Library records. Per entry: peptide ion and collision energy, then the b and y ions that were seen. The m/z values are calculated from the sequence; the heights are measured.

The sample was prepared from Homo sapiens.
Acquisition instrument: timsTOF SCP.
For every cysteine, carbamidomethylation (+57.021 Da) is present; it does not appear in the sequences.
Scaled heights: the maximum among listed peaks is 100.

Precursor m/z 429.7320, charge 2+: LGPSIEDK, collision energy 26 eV
591.2985(100) [y5]
745.3727(43) [y7]
391.1823(41) [y3]
712.3512(41) [b7]
504.2664(35) [y4]
688.3512(29) [y6]

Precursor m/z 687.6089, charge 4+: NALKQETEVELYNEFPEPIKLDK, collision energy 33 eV
746.8878(100) [y12++]
571.7880(96) [b10++]
457.7325(90) [b8++]
470.2791(77) [y8++]
867.9510(77) [y14++]
713.4556(75) [y6]
1097.0518(73) [y18++]
665.3561(72) [y11++]
299.1714(63) [b3]
684.3675(62) [b6]
917.4853(60) [y15++]
914.4578(58) [b8]
939.5510(55) [y8]
1086.6194(41) [y9]
1215.6620(38) [y10]
785.4152(35) [b7]
1142.5688(34) [b10]
953.4651(28) [b16++]
831.4045(7) [b14++]

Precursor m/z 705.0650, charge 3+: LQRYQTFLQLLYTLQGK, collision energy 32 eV
589.8195(100) [b9++]
822.4720(71) [y7]
709.3879(60) [y6]
1050.5731(46) [b8]
935.5560(31) [y8]
790.4206(23) [b6]
937.4890(8) [b7]